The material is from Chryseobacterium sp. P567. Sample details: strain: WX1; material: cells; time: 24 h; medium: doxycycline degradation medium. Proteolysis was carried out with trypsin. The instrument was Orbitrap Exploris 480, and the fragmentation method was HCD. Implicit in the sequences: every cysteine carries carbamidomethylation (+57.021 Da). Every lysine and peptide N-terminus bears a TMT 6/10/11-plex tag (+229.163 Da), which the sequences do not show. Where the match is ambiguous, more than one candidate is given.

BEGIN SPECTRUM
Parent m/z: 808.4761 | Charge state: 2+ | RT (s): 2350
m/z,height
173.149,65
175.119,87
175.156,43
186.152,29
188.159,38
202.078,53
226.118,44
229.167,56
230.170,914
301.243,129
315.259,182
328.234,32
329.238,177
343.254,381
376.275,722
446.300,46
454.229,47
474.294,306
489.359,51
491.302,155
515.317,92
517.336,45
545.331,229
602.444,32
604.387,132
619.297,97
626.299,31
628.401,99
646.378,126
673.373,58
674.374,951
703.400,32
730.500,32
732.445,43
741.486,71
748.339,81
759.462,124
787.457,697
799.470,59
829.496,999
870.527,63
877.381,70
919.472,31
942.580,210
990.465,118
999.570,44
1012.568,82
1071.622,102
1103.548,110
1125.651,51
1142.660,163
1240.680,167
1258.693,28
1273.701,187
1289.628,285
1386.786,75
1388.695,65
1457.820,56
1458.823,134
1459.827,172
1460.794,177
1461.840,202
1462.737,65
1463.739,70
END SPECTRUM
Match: LMAELPQLDK [0.99]
Modified residues: only the fixed ones
Calculated monoisotopic mass: 1614.9421 Da
Precursor mass error: -2.7 ppm
Cleavages seen: 9 of 9
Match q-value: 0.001
Precursor neutral mass: 1614.938 Da
Order not shown by the fragments: none
Fragment assignments: 226.118 (int(PQ)) | 230.170 (cleaved tag) | 315.259 (a1) | 343.254 (b1) | 376.275 (y1) | 446.300 (a2) | 454.229 (int(PQLD)) | 474.294 (b2) | 491.302 (y2) | 517.336 (a3) | 545.331 (b3) | 604.387 (y3) | 646.378 (a4) | 674.374 (b4) | 732.445 (y4) | 759.462 (a5) | 787.457 (b5) | 799.470 (parent-H2O++) | 829.496 (y5) | 942.580 (y6) | 1012.568 (b7) | 1071.622 (y7) | 1125.651 (b8) | 1142.660 (y8) | 1240.680 (b9) | 1273.701 (y9)